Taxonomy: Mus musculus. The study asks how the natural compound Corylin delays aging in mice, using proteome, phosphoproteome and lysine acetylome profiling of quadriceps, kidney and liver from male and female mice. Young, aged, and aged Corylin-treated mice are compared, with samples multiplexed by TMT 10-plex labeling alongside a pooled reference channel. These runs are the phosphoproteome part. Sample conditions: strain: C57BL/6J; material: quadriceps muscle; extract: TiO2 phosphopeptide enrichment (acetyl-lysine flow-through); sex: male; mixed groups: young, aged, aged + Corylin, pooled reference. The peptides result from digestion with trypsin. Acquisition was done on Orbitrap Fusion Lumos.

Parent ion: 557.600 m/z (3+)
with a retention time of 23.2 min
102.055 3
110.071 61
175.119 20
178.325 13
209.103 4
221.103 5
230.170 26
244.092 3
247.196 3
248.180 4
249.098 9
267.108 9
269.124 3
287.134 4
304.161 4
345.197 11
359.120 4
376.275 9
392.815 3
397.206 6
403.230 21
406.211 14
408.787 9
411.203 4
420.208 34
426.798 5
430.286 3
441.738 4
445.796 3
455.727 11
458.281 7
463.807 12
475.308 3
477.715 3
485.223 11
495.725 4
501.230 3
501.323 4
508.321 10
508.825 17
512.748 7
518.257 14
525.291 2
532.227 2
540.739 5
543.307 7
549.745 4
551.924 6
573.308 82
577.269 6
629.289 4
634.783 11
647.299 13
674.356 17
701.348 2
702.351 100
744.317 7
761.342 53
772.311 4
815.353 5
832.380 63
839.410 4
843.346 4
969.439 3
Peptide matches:
1) [TMT6plex]-N[Deamidated]IDEHANEDVER	0.99
Modified residues: a TMT 6/10/11-plex tag on the N-terminus and deamidation on N1
Chemical formula: C65[13C]4H108N19[15N]O28
Backbone bonds with an ion: 11 of 11
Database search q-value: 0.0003
Source protein: Ras-related protein Rab-10 (Rab10, P61027)
Taxon: Mus musculus
Peak assignments:
102.055 3 imm(E)
110.071 61 imm(H)
175.119 20 y1+
178.325 13 unknown
209.103 4 int(HA)
221.103 5 unknown
230.170 26 intact tag
244.092 3 int(NE)
247.196 3 unknown
248.180 4 unknown
249.098 9 int(EH-H2O)
267.108 9 int(EH)
269.124 3 unknown
287.134 4 y2-NH3+
304.161 4 y2+
345.197 11 b1+
359.120 4 int(NED)
376.275 9 unknown
392.815 3 unknown
397.206 6 unknown
403.230 21 y3+
406.211 14 unknown
408.787 9 unknown
411.203 4 b5-H2O++
420.208 34 b5++
426.798 5 unknown
430.286 3 a2+
441.738 4 unknown
445.796 3 unknown
455.727 11 b6++
458.281 7 b2+
463.807 12 unknown
475.308 3 unknown
477.715 3 unknown
485.223 11 y8++
495.725 4 unknown
501.230 3 y4-NH3+
501.323 4 unknown
508.321 10 unknown
508.825 17 unknown
512.748 7 b7++
518.257 14 y4+
525.291 2 unknown
532.227 2 unknown
540.739 5 y9-H2O++
543.307 7 unknown
549.745 4 y9++
551.924 6 p-NH3+++
573.308 82 b3+
577.269 6 b8++
629.289 4 y5-H2O+
634.783 11 b9++
647.299 13 y5+
674.356 17 a4+
701.348 2 unknown
702.351 100 b4+
744.317 7 y6-NH3+
761.342 53 y6+
772.311 4 unknown
815.353 5 y7-NH3+
832.380 63 y7+
839.410 4 b5+
843.346 4 unknown
969.439 3 y8+